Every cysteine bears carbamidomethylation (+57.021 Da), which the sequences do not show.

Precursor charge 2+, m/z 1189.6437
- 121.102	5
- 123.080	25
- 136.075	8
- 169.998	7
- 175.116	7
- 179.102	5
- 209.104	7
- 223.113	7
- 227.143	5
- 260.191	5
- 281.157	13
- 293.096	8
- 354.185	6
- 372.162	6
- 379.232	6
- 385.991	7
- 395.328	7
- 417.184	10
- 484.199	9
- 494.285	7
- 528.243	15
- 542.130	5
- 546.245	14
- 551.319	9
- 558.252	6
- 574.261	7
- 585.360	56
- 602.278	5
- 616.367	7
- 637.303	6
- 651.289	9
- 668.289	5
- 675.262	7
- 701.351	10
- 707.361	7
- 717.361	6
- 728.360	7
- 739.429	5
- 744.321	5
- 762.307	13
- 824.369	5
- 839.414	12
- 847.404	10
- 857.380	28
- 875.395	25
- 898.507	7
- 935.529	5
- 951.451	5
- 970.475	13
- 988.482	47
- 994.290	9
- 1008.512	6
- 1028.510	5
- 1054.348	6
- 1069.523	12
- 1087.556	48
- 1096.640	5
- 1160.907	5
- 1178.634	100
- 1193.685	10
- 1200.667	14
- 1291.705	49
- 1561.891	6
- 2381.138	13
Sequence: SSELEESLLVLPFSYVPDILK
Assignment confidence: fairly high
Also possible: n/a
Elemental formula: C111H176N22O35
Calculated monoisotopic mass: 2377.2668 Da
Bonds covered: 7 of 20
Measured neutral mass: 2377.273 Da
Order taken from the database: S1-E5, E6-S7, P12-V16, P17-K21
Explained peaks: 136.08 immonium Y | 546.25 b5 | 585.36 y5 | 762.31 b7 | 847.40 a8 | 857.38 b8-H2O | 875.40 b8 | 970.48 b9-H2O | 988.48 b9 | 1069.52 b10-H2O | 1087.56 b10 | 1178.63 y10 | 1291.71 y11

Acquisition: Derived from Homo sapiens. Proteins were subjected to digestion with trypsin. Fragmented by CID.